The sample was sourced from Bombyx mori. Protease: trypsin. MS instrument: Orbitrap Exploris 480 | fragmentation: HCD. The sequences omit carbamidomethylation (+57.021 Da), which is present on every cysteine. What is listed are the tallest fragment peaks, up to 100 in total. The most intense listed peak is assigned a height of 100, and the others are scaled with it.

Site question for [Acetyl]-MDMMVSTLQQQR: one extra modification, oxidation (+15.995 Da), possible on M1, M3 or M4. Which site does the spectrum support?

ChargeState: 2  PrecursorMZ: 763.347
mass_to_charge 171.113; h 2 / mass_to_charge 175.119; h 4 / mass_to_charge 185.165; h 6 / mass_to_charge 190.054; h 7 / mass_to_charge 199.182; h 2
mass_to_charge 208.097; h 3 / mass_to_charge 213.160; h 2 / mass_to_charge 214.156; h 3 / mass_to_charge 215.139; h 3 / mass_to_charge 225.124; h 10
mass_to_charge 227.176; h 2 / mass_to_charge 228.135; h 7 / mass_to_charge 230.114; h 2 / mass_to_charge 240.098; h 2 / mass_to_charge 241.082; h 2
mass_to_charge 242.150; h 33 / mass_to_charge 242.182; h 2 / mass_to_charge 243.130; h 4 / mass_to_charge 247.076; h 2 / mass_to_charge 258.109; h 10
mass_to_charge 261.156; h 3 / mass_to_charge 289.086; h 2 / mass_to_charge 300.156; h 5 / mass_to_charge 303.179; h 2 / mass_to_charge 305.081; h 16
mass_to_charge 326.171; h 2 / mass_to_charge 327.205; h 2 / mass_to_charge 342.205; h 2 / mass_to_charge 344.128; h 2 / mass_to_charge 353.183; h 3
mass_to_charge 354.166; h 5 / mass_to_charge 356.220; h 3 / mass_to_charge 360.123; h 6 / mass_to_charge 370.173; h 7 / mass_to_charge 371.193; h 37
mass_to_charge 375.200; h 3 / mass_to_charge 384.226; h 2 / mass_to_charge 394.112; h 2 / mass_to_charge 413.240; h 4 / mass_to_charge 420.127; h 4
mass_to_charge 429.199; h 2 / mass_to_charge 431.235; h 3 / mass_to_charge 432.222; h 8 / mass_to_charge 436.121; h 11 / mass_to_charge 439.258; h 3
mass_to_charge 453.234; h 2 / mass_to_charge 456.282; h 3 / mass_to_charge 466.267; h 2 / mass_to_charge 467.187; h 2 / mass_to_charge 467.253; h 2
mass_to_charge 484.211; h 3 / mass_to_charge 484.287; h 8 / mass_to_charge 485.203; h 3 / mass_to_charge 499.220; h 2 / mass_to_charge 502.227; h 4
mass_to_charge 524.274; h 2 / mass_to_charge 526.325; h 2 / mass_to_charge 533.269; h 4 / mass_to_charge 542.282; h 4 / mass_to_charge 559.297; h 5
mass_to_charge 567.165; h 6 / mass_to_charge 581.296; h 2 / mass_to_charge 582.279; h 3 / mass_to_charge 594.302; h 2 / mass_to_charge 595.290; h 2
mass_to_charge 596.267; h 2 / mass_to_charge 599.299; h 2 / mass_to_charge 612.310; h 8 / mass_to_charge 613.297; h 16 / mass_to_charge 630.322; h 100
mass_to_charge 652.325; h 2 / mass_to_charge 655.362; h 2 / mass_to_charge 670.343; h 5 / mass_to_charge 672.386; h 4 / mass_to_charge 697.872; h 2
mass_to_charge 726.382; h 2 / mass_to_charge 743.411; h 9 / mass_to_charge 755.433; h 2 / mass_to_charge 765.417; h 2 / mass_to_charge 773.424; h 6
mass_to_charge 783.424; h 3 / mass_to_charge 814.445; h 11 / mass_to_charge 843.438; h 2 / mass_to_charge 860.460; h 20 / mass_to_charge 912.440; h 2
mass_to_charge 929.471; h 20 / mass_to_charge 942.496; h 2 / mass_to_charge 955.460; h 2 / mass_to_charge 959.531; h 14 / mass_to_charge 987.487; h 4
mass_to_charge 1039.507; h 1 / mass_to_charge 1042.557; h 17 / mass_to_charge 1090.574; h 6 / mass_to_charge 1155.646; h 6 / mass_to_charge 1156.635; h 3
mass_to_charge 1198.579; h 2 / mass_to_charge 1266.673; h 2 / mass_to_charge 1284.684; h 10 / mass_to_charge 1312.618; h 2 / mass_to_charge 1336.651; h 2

Modified at M1: [Acetyl]-M[Oxidation]DMMVSTLQQQR. With the modification on M1 there is a fit to b1+ at 190.054, b2+ at 305.081 and y11+ at 1336.651; with it on M3 there is not. The fragment evidence, b1+ at 190.054, b2+ at 305.081 and b3+ at 436.121, agrees with M1 but not with M4.

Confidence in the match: 0.98
Annotated peaks:
175.119: y1+ +R
303.179: y2+ +Q
431.235: y3+ +Q
559.297: y4+ +Q
672.386: y5+ +L
773.424: y6+ +T
860.460: y7+ +S
959.531: y8+ +V
1090.574: y9+ +M
1336.651: y11+ +DM
190.054: b1+ +[Acetyl]-M[Oxidation]
305.081: b2+ +D
436.121: b3+ +M
567.165: b4+ +M
655.362: y5-NH3+
843.438: y7-NH3+
942.496: y8-NH3+
241.082: b2-CH4SO+
Looks chimeric with: IQELLDAIPTGNNK/2 at m/z 763.42, with b2+ 242.150, y2+ 261.156, b3+ 371.193, y3+ 375.200, y4+ 432.222, y5+ 533.269, y6+ 630.322, y7+ 743.411, b7+ 783.424, y8+ 814.445, y9+ 929.471, y10+ 1042.557, y11+ 1155.646, y12+ 1284.684